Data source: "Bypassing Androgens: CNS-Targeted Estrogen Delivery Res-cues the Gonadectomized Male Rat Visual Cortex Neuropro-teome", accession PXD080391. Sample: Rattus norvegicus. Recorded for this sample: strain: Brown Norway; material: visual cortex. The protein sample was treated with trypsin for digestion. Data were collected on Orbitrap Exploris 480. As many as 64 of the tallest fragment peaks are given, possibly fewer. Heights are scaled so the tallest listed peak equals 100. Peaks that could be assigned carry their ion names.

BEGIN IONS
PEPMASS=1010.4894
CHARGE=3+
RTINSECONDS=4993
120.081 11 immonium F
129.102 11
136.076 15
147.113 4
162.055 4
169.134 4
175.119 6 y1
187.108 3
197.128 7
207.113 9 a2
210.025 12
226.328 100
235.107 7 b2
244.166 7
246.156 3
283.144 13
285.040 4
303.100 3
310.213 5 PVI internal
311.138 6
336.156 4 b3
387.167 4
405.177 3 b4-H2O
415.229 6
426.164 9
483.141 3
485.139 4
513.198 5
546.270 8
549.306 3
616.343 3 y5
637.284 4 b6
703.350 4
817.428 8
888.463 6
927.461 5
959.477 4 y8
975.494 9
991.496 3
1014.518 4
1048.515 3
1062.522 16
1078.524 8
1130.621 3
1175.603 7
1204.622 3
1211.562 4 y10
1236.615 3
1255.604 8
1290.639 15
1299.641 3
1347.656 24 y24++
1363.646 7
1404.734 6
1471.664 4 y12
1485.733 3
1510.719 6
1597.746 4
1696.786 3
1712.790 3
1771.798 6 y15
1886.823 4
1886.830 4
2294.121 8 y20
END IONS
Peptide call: SFTSVDVPVIVNGKDEMHDVEDELAQR [90%]
Monoisotopic mass: 3028.4448 Da | Precursor mass error: +0.5 ppm | Cleavages seen: 10 of 26 | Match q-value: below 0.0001 | Protein: Gamma-adducin (Add3, Q62847) | Position in protein: 618-644 | Organism: Rattus norvegicus | Measured neutral mass: 3028.446 Da | Order taken from the database: S1-F2, S4-D6, P8-N12, G13-D15, E16-M17, H18-D19, V20-D22, E23-Q26